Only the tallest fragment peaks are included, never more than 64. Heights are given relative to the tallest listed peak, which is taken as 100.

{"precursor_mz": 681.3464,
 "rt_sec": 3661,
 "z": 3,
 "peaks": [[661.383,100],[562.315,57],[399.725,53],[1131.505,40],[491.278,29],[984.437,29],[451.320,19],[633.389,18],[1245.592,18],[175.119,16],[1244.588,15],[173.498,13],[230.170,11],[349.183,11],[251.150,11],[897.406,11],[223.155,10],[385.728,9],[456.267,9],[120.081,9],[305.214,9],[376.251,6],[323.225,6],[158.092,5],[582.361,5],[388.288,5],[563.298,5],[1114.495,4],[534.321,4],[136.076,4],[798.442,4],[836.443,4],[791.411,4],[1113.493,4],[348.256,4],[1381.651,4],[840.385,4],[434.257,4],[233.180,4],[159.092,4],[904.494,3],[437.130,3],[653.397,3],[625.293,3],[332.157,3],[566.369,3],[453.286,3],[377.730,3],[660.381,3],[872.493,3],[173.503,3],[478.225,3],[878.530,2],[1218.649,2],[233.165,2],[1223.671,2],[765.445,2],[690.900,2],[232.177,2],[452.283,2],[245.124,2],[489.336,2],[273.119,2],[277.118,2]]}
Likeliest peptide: (+304.21)-ADAVHLFSGSQFESSR
Confidence: 0.99
Molecular formula: C83[13C]7H137N23[15N]2O29
Monoisotopic mass: 2041.0190 Da
Explained intensity: 78%
Bond coverage: 13 of 15
Neutral mass: 2041.017 Da
Matched peaks:
175.119  y1
349.183  y3
478.225  y4
625.293  y5
840.385  y7
897.406  y8
984.437  y9
1131.505  y10
1244.588  y11
1381.651  y12
376.251  b1
491.278  b2
562.315  b3
661.383  b4
798.442  b5
399.725  b5^2+
456.267  b6^2+
158.092  y1-17
245.124  y2-17
332.157  y3-17
1113.493  y10-18
348.256  a1
534.321  a3
633.389  a4
223.155  HL-28 internal
251.150  HL internal
273.119  GSQ internal
277.118  FE internal
120.081  imm. F
305.214  cleaved tag
1114.495  y10-18 isotope
1245.592  y11 isotope

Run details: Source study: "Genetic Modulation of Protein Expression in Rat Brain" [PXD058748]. The biological source of the sample is Rattus norvegicus. The sample: material: whole brain. The proteins were cleaved with trypsin. MS2 spectra: HCD, acquired on Orbitrap Fusion.